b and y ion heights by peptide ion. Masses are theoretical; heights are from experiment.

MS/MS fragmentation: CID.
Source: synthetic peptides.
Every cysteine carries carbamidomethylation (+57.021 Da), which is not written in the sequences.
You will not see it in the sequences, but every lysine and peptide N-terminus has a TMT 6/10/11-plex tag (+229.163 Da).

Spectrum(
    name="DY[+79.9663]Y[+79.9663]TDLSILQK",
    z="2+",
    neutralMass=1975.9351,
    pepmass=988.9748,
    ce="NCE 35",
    ms2={345.1971: (9, "b(1)"), 376.2757: (63, "y(1)"), 504.3343: (28, "y(2)"), 588.2268: (10, "b(2)"), 617.4184: (50, "y(3)"), 695.3651: (2, "y(9)^2"), 730.5024: (21, "y(4)"), 816.8799: (5, "y(10)^2"), 817.5345: (42, "y(5)"), 831.2565: (14, "b(3)"), 930.6185: (100, "y(6)"), 932.3041: (16, "b(4)"), 1045.6455: (10, "y(7)"), 1047.3311: (74, "b(5)"), 1146.6931: (7, "y(8)"), 1160.4152: (37, "b(6)"), 1247.4471: (4, "b(7)"), 1360.5312: (4, "b(8)"), 1389.7228: (3, "y(9)"), 1473.6154: (22, "b(9)"), 1601.6740: (19, "b(10)"), 1632.7524: (8, "y(10)")}
)

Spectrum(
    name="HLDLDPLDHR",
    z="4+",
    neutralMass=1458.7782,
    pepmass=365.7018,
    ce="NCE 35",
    ms2={156.5926: (4, "y(2)^2"), 175.1190: (2, "y(1)"), 298.1737: (10, "b(3)^2"), 312.1779: (17, "y(2)"), 319.1745: (65, "y(5)^2"), 354.7157: (3, "b(4)^2"), 412.2292: (100, "b(5)^2"), 427.2048: (17, "y(3)"), 433.2299: (4, "y(7)^2"), 460.7556: (18, "b(6)^2"), 480.3132: (2, "b(2)"), 490.7434: (4, "y(8)^2"), 540.2889: (2, "y(4)"), 574.8111: (3, "b(8)^2"), 595.3401: (1, "b(3)"), 637.3416: (1, "y(5)"), 823.4511: (3, "b(5)")}
)

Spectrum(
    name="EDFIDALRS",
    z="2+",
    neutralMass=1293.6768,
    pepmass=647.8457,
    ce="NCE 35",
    ms2={262.1510: (1, "y(2)"), 359.2128: (17, "b(1)"), 375.2350: (1, "y(3)"), 411.2294: (3, "y(7)^2"), 446.2722: (76, "y(4)"), 474.2397: (44, "b(2)"), 561.2991: (7, "y(5)"), 595.3243: (40, "b(8)^2"), 621.3082: (28, "b(3)"), 674.3832: (2, "y(6)"), 734.3922: (13, "b(4)"), 821.4516: (34, "y(7)"), 849.4192: (100, "b(5)"), 920.4563: (19, "b(6)"), 936.4785: (7, "y(8)"), 1033.5403: (8, "b(7)")}
)

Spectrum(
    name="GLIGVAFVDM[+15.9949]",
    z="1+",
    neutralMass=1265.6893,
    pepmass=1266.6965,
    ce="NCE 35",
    ms2={400.2757: (5, "b(2)"), 513.3598: (14, "b(3)"), 570.3813: (16, "b(4)"), 669.4497: (30, "b(5)"), 740.4868: (34, "b(6)"), 867.4280: (2, "y(8)"), 887.5552: (45, "b(7)"), 986.6236: (59, "b(8)"), 1101.6505: (100, "b(9)")}
)

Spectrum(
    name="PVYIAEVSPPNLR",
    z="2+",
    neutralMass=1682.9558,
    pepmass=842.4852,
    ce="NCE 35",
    ms2={288.2030: (3, "y(2)"), 327.2230: (2, "b(1)"), 402.2459: (1, "y(3)"), 426.2914: (52, "b(2)"), 491.7694: (1, "y(9)^2"), 499.2987: (6, "y(4)"), 589.3547: (97, "b(3)"), 596.3515: (84, "y(5)"), 629.8431: (1, "y(11)^2"), 683.3835: (59, "y(6)"), 702.4388: (71, "b(4)"), 773.4759: (49, "b(5)"), 782.4519: (81, "y(7)"), 902.5185: (99, "b(6)"), 911.4945: (36, "y(8)"), 982.5316: (100, "y(9)"), 1001.5869: (67, "b(7)"), 1088.6189: (94, "b(8)"), 1095.6157: (58, "y(10)"), 1185.6716: (1, "b(9)"), 1258.6790: (60, "y(11)"), 1357.7474: (9, "y(12)"), 1396.7673: (2, "b(11)"), 1509.8514: (10, "b(12)")}
)

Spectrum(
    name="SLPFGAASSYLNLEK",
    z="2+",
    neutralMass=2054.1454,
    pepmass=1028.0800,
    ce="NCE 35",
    ms2={317.2022: (20, "b(1)"), 376.2757: (26, "y(1)"), 430.2863: (52, "b(2)"), 505.3183: (15, "y(2)"), 527.3391: (3, "b(3)"), 591.8320: (1, "y(8)^2"), 618.4024: (14, "y(3)"), 627.3506: (1, "y(9)^2"), 674.4075: (13, "b(4)"), 691.3799: (1, "y(11)^2"), 731.4290: (22, "b(5)"), 732.4453: (29, "y(4)"), 802.4661: (34, "b(6)"), 813.4404: (12, "y(13)^2"), 845.5294: (29, "y(5)"), 869.9825: (8, "y(14)^2"), 873.5032: (29, "b(7)"), 960.5352: (21, "b(8)"), 1008.5927: (20, "y(6)"), 1047.5673: (7, "b(9)"), 1095.6248: (23, "y(7)"), 1182.6567: (41, "y(8)"), 1210.6306: (8, "b(10)"), 1253.6938: (37, "y(9)"), 1323.7146: (12, "b(11)"), 1324.7310: (17, "y(10)"), 1381.7524: (29, "y(11)"), 1437.7576: (11, "b(12)"), 1528.8209: (7, "y(12)"), 1550.8416: (11, "b(13)"), 1625.8737: (100, "y(13)"), 1679.8842: (21, "b(14)"), 1738.9578: (8, "y(14)")}
)

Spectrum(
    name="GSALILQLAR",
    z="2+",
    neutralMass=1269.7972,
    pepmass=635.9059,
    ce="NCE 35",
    ms2={246.1561: (1, "y(2)"), 287.1917: (7, "b(1)"), 359.2401: (4, "y(3)"), 374.2237: (8, "b(2)"), 413.7791: (1, "y(7)^2"), 445.2608: (19, "b(3)"), 487.2987: (4, "y(4)"), 492.8137: (2, "y(9)^2"), 558.3448: (49, "b(4)"), 600.3828: (20, "y(5)"), 671.4290: (100, "b(5)"), 713.4669: (17, "y(6)"), 784.5130: (35, "b(6)"), 826.5509: (20, "y(7)"), 897.5880: (14, "y(8)"), 912.5716: (42, "b(7)"), 984.6201: (13, "y(9)"), 1025.6556: (21, "b(8)"), 1096.6927: (29, "b(9)")}
)

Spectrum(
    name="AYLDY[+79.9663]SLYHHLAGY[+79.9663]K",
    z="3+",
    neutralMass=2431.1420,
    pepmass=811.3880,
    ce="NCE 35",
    ms2={301.2073: (8, "b(1)"), 310.1563: (1, "y(2)^2"), 376.2757: (47, "y(1)"), 430.7277: (2, "y(5)^2"), 464.2707: (9, "b(2)"), 499.2571: (18, "y(6)^2"), 567.7866: (20, "y(7)^2"), 577.3547: (6, "b(3)"), 619.3054: (20, "y(2)"), 649.3182: (16, "y(8)^2"), 676.3268: (48, "y(3)"), 692.3817: (28, "b(4)"), 705.8603: (10, "y(9)^2"), 718.3285: (27, "b(9)^2"), 747.3640: (100, "y(4)"), 749.3763: (15, "y(10)^2"), 786.8579: (58, "b(10)^2"), 843.4000: (42, "b(11)^2"), 860.4481: (32, "y(5)"), 870.8911: (23, "y(11)^2"), 878.9185: (50, "b(12)^2"), 907.4293: (10, "b(13)^2"), 928.4046: (5, "y(12)^2"), 935.4113: (5, "b(5)"), 984.9466: (5, "y(13)^2"), 997.5070: (19, "y(6)"), 1022.4434: (7, "b(6)"), 1028.9441: (5, "b(14)^2"), 1066.4783: (6, "y(14)^2"), 1134.5659: (13, "y(7)"), 1135.5275: (15, "b(7)"), 1297.6292: (2, "y(8)"), 1298.5907: (19, "b(8)"), 1435.6497: (6, "b(9)")}
)